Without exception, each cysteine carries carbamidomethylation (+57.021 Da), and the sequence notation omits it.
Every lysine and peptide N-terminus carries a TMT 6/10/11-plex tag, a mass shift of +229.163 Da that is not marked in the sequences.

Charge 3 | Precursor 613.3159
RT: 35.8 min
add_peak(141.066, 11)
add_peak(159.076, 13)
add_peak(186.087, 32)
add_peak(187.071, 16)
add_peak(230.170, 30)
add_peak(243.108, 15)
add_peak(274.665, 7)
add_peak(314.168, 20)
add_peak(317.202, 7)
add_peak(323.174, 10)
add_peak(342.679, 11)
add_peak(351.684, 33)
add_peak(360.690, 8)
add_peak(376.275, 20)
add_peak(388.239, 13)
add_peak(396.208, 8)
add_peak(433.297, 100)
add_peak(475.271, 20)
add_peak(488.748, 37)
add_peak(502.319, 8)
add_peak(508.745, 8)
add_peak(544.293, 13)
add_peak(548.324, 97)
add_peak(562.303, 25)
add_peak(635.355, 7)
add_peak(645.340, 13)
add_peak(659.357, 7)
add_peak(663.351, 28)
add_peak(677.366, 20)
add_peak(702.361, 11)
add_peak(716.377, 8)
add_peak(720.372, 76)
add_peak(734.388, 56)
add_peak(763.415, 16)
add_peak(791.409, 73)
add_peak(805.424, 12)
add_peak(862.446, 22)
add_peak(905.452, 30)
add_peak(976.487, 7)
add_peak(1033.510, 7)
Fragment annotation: 376.275 = y1 +K, 433.297 = y2 +G, 548.324 = y3 +D, 274.665 = y3++, 677.366 = y4 +E, 734.388 = y5 +G, 805.424 = y6 +A, 862.446 = y7 +G, 317.202 = b1 +S, 388.239 = b2 +A, 475.271 = b3 +S, 562.303 = b4 +S, 663.351 = b5 +T, 720.372 = b6 +G, 791.409 = b7 +A, 905.452 = b8 +N, 976.487 = b9 +A, 1033.510 = b10 +G, 659.357 = y4-H2O, 716.377 = y5-H2O, 544.293 = b4-H2O, 645.340 = b5-H2O, 702.361 = b6-H2O, 635.355 = a5, 763.415 = a7, 141.066 = int. AS-H2O, 159.076 = int. AS, 186.087 = int. AN, 187.071 = int. GE, 243.108 = int. GAN, 230.170 = cleaved tag
Peptide: SASSTGANAGAGEDGK
Estimated confidence: secure
Alternative assignments: nothing close
Modified residues: only the fixed ones; Elemental formula: C68[13C]8H126N20[15N]2O30; Calculated monoisotopic mass: 1836.9219 Da; Explained intensity: 85%; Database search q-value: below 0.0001; Taxon: Drosophila melanogaster; Observed mass: 1836.926 Da; Order not shown by the fragments: none

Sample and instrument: Material from Drosophila melanogaster was analysed. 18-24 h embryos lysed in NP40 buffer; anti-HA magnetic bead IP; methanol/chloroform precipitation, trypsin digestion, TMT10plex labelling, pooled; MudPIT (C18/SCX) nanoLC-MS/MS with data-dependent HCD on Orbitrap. Sample details: material: embryos; time: 18-24 h after egg laying; extract: anti-HA immunoprecipitation; mixed conditions: BRWD3-HA IP and Oregon-R control IP, 3 replicates each. enzyme=trypsin. Acquisition details: instrument Orbitrap Fusion, fragmentation HCD.